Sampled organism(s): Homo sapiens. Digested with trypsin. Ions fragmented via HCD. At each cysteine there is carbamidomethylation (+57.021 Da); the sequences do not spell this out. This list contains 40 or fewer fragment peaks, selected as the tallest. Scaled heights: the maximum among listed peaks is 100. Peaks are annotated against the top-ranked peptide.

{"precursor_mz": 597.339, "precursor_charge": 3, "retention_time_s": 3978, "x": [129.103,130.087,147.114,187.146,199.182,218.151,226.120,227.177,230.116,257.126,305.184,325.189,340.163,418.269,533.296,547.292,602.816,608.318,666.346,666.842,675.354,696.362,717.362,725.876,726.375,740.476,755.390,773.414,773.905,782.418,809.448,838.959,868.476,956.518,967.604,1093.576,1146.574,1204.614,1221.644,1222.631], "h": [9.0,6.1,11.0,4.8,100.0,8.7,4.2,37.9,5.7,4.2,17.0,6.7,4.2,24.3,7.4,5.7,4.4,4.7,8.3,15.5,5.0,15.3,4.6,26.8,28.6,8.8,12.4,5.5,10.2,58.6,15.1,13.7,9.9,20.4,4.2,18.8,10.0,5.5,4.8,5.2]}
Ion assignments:
129.10,y1-H2O+
130.09,y1-NH3+
147.11,y1+
199.18,a2+
218.15,y2+
227.18,b2+
230.12,int. TQ
257.13,int. QQ
305.18,y3+
418.27,y4+
533.30,y5+
547.29,y9++
666.35,y11-H2O++
666.84,y11-NH3++
675.35,y11++
696.36,y6+
717.36,y12-NH3++
725.88,y12++
726.38,y12++ M+1
773.41,y13-H2O++
773.91,y13-NH3++
782.42,y13++
809.45,y7+
838.96,y14++
956.52,y8+
1093.58,y9+
1204.61,y10-NH3+
1221.64,y10+
Top candidate: IIITQQHFIYDISAK
Conf.: 0.99
Chemical formula: C84H132N20O23; Calculated mass: 1788.9774 Da; Share of listed intensity explained: 86%; Cleavages seen: 14 of 14; Protein match: Thyrotropin-releasing hormone-degrading ectoenzyme (TRHDE, Q9UKU6); Precursor neutral mass: 1788.995 Da; Order not shown by the fragments: none